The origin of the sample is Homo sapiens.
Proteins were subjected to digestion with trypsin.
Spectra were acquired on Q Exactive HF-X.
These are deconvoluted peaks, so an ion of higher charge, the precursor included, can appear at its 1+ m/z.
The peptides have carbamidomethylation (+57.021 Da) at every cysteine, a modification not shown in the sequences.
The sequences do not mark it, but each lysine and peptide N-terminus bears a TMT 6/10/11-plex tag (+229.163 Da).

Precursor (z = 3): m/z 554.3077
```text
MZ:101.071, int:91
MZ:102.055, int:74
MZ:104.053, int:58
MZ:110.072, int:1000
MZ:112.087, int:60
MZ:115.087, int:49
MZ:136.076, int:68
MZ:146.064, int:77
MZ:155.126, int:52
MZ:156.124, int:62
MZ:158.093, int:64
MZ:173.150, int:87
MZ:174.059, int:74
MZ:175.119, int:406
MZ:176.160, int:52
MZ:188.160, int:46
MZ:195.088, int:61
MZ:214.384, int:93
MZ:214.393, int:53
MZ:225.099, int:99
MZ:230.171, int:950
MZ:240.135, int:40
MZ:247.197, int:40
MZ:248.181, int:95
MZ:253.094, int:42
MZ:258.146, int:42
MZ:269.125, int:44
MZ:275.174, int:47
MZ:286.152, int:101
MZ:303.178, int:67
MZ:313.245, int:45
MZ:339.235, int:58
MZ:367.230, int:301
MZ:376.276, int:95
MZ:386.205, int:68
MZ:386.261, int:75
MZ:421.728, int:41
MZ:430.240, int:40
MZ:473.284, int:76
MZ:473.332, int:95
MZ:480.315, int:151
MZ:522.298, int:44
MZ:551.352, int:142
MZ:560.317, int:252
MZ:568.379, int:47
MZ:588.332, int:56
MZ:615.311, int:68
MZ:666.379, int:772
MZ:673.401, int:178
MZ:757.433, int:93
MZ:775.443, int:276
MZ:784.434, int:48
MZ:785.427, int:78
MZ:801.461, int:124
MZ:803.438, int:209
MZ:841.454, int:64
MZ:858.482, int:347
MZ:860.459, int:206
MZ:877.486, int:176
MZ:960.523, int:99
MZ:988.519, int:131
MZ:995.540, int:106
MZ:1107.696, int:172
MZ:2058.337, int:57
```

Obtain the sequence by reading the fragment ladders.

The neutral mass of the precursor (m/z 554.3077, 3+) is 1659.901 Da.

y series, C-terminal end first, starting from the mass of water plus a proton (19.018):
y1 175.119: +156.101 = R
y2 303.178: +128.059 = Q
y4 473.284: +170.106 = possibly A + V, or G + L/I (order not shown)
y5 560.317: +87.033 = S
y6 673.401: +113.084 = L/I
y7 801.461: +128.060 = Q
y8 858.482: +57.021 = G
y9 995.540: +137.058 = H
What remains between the final y ion and the whole peptide (MH+)? 665.37 = residues not identified by this step

b series, read from the N-terminus, beginning at a proton (1.007):
b1 367.230: +366.223 = H with the terminal +229.16
b2 480.315: +113.085 = L/I
b3 551.352: +71.037 = A
b4 666.379: +115.027 = D
b5 803.438: +137.059 = H
b6 860.459: +57.021 = G
b7 988.519: +128.060 = Q

That gives HLADHGQLS{170.106}QR; these steps do not settle the rest. L is written for L/I.

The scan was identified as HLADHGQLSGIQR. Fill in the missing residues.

- GI: calculated 170.106, observed 170.106
Calculated mass 1659.901 Da; observed 1659.901 Da.

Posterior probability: 99%
Matched peaks: 101.07 is immonium Q, 110.07 is immonium H, 112.09 is immonium R-NH3, 158.09 is y1-NH3, 175.12 is y1, 195.09 is HG internal, 225.10 is DH-CO internal, 230.17 is whole tag, 240.14 is LSG-H2O internal, 253.09 is DH internal, 258.15 is LSG internal, 286.15 is y2-NH3, 303.18 is y2, 339.24 is a1, 367.23 is b1, 386.21 is GQLS internal, 421.73 is b6-H2O^2, 473.28 is y4, 480.32 is b2, 551.35 is b3, 560.32 is y5, 666.38 is b4, 673.40 is y6, 775.44 is a5, 784.43 is y7-NH3, 785.43 is b5-H2O, 801.46 is y7, 803.44 is b5, 841.45 is y8-NH3, 858.48 is y8, 860.46 is b6, 960.52 is a7, 988.52 is b7, 995.54 is y9